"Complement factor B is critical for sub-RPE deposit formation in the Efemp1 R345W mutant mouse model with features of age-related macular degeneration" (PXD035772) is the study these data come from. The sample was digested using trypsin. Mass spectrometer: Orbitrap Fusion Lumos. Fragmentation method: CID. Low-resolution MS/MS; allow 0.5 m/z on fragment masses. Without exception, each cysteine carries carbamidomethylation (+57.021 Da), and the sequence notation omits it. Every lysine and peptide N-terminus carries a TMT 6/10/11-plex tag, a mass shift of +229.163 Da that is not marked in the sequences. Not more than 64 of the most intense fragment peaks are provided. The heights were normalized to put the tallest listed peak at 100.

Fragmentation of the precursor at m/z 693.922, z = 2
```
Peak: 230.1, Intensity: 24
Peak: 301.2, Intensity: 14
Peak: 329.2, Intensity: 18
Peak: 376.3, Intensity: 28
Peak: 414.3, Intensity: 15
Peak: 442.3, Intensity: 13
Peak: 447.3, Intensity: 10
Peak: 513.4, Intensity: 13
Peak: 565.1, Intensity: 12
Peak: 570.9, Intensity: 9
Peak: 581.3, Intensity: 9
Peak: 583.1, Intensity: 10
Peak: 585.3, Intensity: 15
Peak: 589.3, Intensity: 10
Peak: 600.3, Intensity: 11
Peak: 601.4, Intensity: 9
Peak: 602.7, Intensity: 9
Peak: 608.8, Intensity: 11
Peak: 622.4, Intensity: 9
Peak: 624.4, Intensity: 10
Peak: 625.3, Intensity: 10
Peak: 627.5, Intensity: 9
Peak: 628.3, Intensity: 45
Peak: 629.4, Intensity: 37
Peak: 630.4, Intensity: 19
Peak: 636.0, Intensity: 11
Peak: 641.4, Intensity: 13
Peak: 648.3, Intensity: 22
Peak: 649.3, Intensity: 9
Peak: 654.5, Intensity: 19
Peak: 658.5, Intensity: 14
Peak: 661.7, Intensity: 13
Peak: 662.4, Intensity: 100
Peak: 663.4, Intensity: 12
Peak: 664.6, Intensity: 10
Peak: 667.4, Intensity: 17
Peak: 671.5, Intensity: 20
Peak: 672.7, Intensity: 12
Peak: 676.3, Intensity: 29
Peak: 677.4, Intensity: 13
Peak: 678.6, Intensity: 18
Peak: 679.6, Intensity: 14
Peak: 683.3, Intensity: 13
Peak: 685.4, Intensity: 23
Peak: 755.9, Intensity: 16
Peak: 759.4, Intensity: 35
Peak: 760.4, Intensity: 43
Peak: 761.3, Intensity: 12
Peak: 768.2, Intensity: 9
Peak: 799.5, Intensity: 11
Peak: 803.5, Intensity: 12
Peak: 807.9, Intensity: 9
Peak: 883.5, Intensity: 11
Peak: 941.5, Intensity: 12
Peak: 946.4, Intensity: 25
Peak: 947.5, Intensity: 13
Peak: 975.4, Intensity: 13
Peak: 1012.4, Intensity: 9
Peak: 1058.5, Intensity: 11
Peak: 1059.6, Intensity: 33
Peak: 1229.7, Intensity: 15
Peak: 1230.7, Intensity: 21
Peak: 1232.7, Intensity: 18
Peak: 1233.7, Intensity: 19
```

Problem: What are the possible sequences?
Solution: VLGEPSQAK
Chance of being right: 0.98

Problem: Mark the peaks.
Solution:
m/z 376.3: y1
m/z 447.3: y2
m/z 662.4: y4
m/z 759.4: y5
m/z 1058.5: y8
m/z 329.2: b1
m/z 442.3: b2
m/z 628.3: b4
m/z 301.2: a1
m/z 414.3: a2
m/z 600.3: a4
m/z 663.4: y4 isotope